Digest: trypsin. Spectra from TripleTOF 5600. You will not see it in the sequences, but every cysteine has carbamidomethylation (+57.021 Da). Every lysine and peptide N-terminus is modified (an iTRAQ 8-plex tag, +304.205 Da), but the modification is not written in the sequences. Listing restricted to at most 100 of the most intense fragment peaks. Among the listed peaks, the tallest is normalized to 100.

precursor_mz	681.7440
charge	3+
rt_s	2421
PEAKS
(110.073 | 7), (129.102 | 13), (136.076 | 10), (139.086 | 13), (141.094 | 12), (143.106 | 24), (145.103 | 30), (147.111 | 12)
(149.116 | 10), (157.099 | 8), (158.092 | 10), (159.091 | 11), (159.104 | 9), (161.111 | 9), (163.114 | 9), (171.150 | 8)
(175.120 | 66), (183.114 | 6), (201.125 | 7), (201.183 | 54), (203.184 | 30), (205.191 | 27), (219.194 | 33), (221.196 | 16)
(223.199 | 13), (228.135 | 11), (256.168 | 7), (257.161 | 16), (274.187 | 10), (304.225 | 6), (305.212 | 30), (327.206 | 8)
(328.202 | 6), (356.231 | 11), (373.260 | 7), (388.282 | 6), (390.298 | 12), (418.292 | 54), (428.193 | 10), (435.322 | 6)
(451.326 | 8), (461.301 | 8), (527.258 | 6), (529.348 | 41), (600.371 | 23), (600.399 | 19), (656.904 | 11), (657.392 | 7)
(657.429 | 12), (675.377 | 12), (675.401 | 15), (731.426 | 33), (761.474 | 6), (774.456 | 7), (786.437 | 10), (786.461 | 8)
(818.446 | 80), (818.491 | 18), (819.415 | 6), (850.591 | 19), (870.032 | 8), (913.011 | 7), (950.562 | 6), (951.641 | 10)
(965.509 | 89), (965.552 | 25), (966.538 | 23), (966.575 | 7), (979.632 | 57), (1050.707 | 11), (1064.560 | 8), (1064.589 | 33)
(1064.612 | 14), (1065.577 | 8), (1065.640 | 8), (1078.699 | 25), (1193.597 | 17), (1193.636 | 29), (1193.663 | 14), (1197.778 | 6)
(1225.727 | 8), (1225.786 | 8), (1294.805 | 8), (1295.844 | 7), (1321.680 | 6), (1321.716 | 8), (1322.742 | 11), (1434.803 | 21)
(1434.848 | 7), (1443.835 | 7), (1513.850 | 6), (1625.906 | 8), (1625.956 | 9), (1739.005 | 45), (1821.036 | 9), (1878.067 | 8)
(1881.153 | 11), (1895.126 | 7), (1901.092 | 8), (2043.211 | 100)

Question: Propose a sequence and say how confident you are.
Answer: LKEVFSMAGVVVR, high

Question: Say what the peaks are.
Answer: y1 +R (175.120), y2 +V (274.187), y3 +V (373.260), y5 +GV (529.348), y6 +A (600.371), y7 +M (731.426), y8 +S (818.446), y9 +F (965.509), y10 +V (1064.589), y11 +E (1193.636), y12 +K (1625.956), b1 +L (418.292), b2 +K (850.591), b3 +E (979.632), b4 +V (1078.699), b5 +F (1225.786), b6++ +S (656.904), b7 +M (1443.835), b9++ +AG (786.461), y1-NH3 (158.092), y2-NH3 (257.161), y3-NH3 (356.231), b6-H2O (1294.805), a1 (390.298), a3 (951.641), a4 (1050.707), a5 (1197.778), precursor (2043.211), internal-AGV (228.135), intact tag (305.212)

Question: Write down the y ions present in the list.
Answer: y1, y2, y3, y5, y6, y7, y8, y9, y10, y11 and y12.

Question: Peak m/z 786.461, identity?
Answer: m/z 786.461, ion b9++, the first 9 residues (LKEVFSMAG), charge 2+.

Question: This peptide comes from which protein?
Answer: RRM domain-containing protein (HNRNPM, A0ABI7ZIK1), residues 286 to 298.